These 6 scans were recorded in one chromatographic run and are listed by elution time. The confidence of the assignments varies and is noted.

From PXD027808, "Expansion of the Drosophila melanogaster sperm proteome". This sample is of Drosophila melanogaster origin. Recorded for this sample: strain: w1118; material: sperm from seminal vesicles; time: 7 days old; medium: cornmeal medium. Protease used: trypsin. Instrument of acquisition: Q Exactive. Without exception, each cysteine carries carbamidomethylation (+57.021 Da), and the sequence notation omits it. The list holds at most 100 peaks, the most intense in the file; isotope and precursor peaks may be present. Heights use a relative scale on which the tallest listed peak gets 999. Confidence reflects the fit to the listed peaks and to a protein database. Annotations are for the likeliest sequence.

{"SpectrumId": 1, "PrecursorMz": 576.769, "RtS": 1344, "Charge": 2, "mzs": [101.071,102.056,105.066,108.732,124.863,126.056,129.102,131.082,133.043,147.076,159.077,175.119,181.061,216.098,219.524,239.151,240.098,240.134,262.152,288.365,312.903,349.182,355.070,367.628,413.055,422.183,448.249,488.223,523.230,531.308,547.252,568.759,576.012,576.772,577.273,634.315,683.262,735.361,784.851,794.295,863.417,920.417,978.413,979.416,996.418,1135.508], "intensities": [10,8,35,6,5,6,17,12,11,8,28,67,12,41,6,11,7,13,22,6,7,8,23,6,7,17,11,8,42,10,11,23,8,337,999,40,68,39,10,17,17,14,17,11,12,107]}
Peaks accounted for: 101.071 Q immonium, 102.056 E immonium, 131.082 a2, 159.077 b2, 175.119 y1, 262.152 y2, 349.182 y3, 448.249 y4, 488.223 y9-NH3++, 634.315 y6, 735.361 y7, 863.417 y8
Best match: SAEQTGEVSSR with an M+2 precursor
Reliability: 99%
Modifications: none | Chemical formula: C44H75N15O21 | Intensity explained: 12% | Bonds covered: 8 of 10 | Organism: Drosophila melanogaster | Observed mass: 1151.523 Da (M+2 peak)

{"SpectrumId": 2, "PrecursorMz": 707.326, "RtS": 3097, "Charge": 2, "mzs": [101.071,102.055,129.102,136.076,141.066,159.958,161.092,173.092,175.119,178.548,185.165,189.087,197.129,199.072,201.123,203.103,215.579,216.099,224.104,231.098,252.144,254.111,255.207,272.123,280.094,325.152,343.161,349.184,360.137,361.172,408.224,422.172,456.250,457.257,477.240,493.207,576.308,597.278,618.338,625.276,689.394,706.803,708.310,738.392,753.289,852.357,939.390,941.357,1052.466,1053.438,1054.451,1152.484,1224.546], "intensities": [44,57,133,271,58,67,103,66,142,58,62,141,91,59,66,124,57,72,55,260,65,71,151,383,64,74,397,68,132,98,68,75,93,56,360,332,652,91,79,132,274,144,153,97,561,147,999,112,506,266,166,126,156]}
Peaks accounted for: 102.055 E immonium, 129.102 y1-H2O, 161.092 a2, 173.092 TA internal, 189.087 b2, 201.123 IS internal, 272.123 b3-H2O, 343.161 b4-H2O, 361.172 b4, 422.172 y3, 456.250 b5-H2O, 457.257 b5-H2O isotope, 493.207 y4, 753.289 y6, 852.357 y7, 939.390 y8, 1052.466 y9, 1224.546 y11
Best match: TSTAISVMEACDK with an M+1 precursor
Reliability: 99%
Modifications: only the fixed ones | Chemical formula: C56H97N15O23S2 | Intensity explained: 48% | Bonds covered: 7 of 12 | Observed mass: 1412.637 Da (M+1 peak)

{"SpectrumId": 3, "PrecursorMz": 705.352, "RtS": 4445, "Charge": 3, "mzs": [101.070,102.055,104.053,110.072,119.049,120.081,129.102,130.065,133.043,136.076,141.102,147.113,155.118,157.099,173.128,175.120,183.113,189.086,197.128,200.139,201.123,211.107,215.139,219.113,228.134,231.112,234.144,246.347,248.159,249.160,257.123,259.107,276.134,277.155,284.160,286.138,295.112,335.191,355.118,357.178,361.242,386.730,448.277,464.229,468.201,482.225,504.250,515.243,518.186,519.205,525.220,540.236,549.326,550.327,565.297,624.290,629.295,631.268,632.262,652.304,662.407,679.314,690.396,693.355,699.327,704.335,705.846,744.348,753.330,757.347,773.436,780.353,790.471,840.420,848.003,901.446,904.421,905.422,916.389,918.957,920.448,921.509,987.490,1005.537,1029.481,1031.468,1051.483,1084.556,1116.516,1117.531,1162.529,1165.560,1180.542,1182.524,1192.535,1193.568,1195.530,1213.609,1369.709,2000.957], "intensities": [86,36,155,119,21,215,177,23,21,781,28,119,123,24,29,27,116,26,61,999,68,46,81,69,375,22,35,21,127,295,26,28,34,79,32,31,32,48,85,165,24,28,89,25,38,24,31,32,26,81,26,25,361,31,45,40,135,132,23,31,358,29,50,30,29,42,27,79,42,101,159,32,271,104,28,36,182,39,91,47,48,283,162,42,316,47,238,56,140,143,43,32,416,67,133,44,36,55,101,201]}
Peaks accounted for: 101.070 Q immonium, 102.055 E immonium, 104.053 M immonium, 110.072 H immonium, 129.102 y1-H2O, 133.043 C(cam) immonium, 136.076 Y immonium, 147.113 y1, 157.099 GV internal, 173.128 SL-CO internal, 183.113 SL-H2O internal, 189.086 TS internal, 197.128 IT-H2O internal, 201.123 SL internal, 215.139 IT internal, 248.159 y2, 249.160 a2, 277.155 b2, 286.138 GVE internal, 295.112 YM internal, 355.118 CGH internal, 361.242 y3, 386.730 y7-H2O++, 448.277 y4, 468.201 CGHI internal, 515.243 b9++, 549.326 y5, 550.327 y5 isotope, 631.268 b5, 662.407 y6, 744.348 b6, 773.436 y7-NH3, 790.471 y7, 918.957 y16++, 921.509 y8, 1029.481 b9, 1084.556 y9, 1192.535 b10, 1213.609 y10, 1369.709 y12
Best match: IYCGHIGVEYMQITSLTK with an M+1 precursor
Reliability: 99%
Modifications: only the fixed ones | Chemical formula: C94H149N23O28S2 | Intensity explained: 49% | Bonds covered: 13 of 17 | Organism: Drosophila melanogaster | Observed mass: 2113.034 Da (M+1 peak)

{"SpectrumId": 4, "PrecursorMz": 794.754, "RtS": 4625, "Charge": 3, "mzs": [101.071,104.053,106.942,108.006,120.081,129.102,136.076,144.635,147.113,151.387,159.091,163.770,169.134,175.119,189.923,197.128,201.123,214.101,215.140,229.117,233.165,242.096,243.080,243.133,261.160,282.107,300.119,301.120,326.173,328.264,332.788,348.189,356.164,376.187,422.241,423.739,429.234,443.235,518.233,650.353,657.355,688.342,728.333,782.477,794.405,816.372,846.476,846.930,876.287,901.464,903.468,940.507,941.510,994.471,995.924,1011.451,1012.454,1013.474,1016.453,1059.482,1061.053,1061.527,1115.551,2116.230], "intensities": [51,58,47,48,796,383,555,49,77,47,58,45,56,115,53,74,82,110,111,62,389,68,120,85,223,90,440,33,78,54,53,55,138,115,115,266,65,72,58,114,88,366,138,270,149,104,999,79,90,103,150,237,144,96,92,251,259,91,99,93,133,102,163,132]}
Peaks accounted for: 104.053 M immonium, 120.081 F immonium, 129.102 y1-H2O, 147.113 y1, 233.165 a2, 261.160 b2, 326.173 PVE internal, 348.189 a3, 376.187 b3, 422.241 y3, 423.739 y7++, 429.234 LDSL internal, 650.353 y5, 782.477 y7-CH4SO, 846.476 y7, 846.930 y14++, 903.468 y15++, 1061.053 y18++
Best match: FLDSLLNFDKDNIPVEVM(+15.99)KK with an M+1 precursor
Reliability: 90%
Modifications: oxidation on M18 | Chemical formula: C108H173N25O33S | Intensity explained: 44% | Bonds covered: 8 of 19 | Organism: Drosophila melanogaster | Observed mass: 2381.240 Da (M+1 peak)

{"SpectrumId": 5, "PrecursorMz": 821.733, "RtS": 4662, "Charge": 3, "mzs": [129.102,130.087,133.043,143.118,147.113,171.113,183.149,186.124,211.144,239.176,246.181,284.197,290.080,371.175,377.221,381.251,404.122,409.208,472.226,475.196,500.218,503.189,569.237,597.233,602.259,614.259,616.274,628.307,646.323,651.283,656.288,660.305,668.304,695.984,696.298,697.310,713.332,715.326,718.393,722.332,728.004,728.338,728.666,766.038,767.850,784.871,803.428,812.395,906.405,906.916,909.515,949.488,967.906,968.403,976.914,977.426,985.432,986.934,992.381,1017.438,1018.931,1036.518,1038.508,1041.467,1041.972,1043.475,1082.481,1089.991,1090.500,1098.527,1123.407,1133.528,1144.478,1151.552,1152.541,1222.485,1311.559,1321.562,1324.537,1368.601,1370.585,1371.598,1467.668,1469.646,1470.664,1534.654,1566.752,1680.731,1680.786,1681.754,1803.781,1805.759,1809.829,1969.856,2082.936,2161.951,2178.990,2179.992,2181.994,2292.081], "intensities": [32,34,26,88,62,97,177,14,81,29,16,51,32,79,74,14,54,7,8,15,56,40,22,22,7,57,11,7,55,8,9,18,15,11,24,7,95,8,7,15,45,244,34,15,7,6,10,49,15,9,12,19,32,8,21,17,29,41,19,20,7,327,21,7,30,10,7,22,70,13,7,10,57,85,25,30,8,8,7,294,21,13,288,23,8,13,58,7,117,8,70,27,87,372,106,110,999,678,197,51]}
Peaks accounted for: 129.102 y1-H2O, 130.087 y1-NH3, 133.043 C(cam) immonium, 143.118 a2, 147.113 y1, 171.113 b2, 183.149 IP-CO internal, 211.144 IP internal, 246.181 y2, 284.197 b3, 290.080 CE internal, 371.175 PLC internal, 377.221 y3, 381.251 b4, 404.122 CEN internal, 500.218 PLCE internal, 503.189 CENV internal, 614.259 PLCEN internal, 628.307 y6-H2O, 646.323 y6, 656.288 y11++, 713.332 PLCENV internal, 949.488 y8, 976.914 y17-NH3++, 985.432 y17++, 1036.518 y9, 1041.972 y18++, 1090.500 y19++, 1151.552 y10, 1368.601 y12, 1467.668 y13, 1566.752 y14, 1680.786 y15, 1809.829 y16, 1969.856 y17, 2082.936 y18
Best match: GLIPLCENVVGCN(+0.98)SFRPGDMVK
Reliability: 99%
Modifications: deamidation on N13 | Chemical formula: C105H171N29O33S3 | Intensity explained: 49% | Bonds covered: 17 of 21 | Organism: Drosophila melanogaster | Observed mass: 2462.177 Da

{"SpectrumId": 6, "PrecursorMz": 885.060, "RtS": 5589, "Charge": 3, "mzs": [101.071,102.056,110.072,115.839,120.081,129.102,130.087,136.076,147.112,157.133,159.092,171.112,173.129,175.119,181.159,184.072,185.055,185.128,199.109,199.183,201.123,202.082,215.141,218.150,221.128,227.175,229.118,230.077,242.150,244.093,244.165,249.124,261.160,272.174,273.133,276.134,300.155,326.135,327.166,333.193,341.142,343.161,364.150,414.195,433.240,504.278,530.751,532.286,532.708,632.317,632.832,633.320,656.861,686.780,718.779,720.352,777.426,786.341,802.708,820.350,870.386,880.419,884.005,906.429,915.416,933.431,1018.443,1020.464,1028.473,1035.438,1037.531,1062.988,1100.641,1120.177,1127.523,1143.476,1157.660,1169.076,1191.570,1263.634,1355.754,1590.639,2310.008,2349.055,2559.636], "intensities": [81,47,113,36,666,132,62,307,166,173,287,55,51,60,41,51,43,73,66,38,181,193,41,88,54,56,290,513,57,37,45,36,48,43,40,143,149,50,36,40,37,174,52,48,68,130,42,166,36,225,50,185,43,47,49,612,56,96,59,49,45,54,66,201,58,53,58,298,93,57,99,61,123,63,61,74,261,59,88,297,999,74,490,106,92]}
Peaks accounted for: 101.071 Q immonium, 102.056 E immonium, 110.072 H immonium, 120.081 F immonium, 129.102 y1-H2O, 130.087 y1-NH3, 147.112 y1, 159.092 W immonium, 171.112 IG internal, 201.123 y2-NH3, 202.082 a2, 218.150 y2, 229.118 DI internal, 230.077 b2, 261.160 LF internal, 300.155 IGE internal, 326.135 b3-NH3, 343.161 b3, 364.150 EFS internal, 433.240 y4, 504.278 y5, 686.780 b12++, 720.352 y7, 906.429 y8, 1020.464 y9, 2310.008 y20
Best match: NDIGEFSDHLEDLFNWSEASQAK with an M+1 precursor
Reliability: 65%
Close rivals: NDIGEFSDHLEDLFN(+0.98)WSEASQAK (confidence 25%)
Observed mass: 2652.158 Da (M+1 peak)